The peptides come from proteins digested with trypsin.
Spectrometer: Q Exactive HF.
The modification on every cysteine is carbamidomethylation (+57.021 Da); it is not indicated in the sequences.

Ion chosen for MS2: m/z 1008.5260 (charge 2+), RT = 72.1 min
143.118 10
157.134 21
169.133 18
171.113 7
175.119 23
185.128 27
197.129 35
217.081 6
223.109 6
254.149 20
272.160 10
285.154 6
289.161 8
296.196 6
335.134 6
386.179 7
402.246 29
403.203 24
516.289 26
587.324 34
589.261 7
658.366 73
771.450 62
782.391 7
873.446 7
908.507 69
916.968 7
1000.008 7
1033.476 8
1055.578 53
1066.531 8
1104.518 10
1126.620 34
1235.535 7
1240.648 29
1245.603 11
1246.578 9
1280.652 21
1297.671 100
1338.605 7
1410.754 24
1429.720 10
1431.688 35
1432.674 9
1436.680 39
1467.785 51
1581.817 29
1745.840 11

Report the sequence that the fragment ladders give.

The neutral mass calculated from the precursor m/z 1008.5260 and charge 2+ is 2015.037 Da.

The y ladder begins at 19.018 (water plus a proton) and is read from the C-terminus:
y1 175.119: +156.101 = R
y? 289.161: +114.042 = maybe N, or G + G
y? 403.203: +114.042 = N
y? 516.289: +113.086 = L/I
y? 587.324: +71.035 = A
y? 658.366: +71.042 = A
y? 771.450: +113.084 = L/I
y? 908.507: +137.057 = H
y? 1055.578: +147.071 = F
y? 1126.620: +71.042 = A
y? 1240.648: +114.028 = N
y? 1297.671: +57.023 = G
y? 1410.754: +113.083 = L/I
y? 1467.785: +57.031 = G
y? 1581.817: +114.032 = N
Step from the last y ion to MH+: 434.23 = an unresolved gap

Reading the b ions from the N-terminus, with a proton (1.007) as the start:
b2 185.128: +184.121 = a gap that may be A + L/I (this step gives no order)
b3 272.160: +87.032 = S
b? 1245.603: +973.443 = an unresolved gap
b? 1429.720: +184.117 = a gap that may be A + L/I (this step gives no order)

Across the two ladders, b 272.160 to the complement of y 1581.817: 163.07 = Y

Sequence with mass gaps: <184.121>SYNGLGNAFHLAALN<114.042>R. L is written for L/I.

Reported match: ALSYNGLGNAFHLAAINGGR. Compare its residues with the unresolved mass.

184.121 = AL (calculated 184.121)
114.042 = GG (calculated 114.043)
Whole peptide: calculated 2015.034 Da, measured 2015.037.

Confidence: confident, 99%
Assigned peaks: {"175.12": "y1", "289.16": "y3", "403.20": "y4", "516.29": "y5", "587.32": "y6", "658.37": "y7", "771.45": "y8", "908.51": "y9", "1055.58": "y10", "1126.62": "y11", "1240.65": "y12", "1297.67": "y13", "1410.75": "y14", "1467.79": "y15", "1581.82": "y16", "185.13": "b2", "272.16": "b3", "1245.60": "b12", "1429.72": "b14", "386.18": "y4-NH3", "1280.65": "y13-NH3", "254.15": "b3-H2O", "589.26": "b6-NH3", "157.13": "a2", "1000.01": "parent-NH3++", "143.12": "int GL-CO", "171.11": "int GL", "285.15": "int NGL", "335.13": "int YNG"}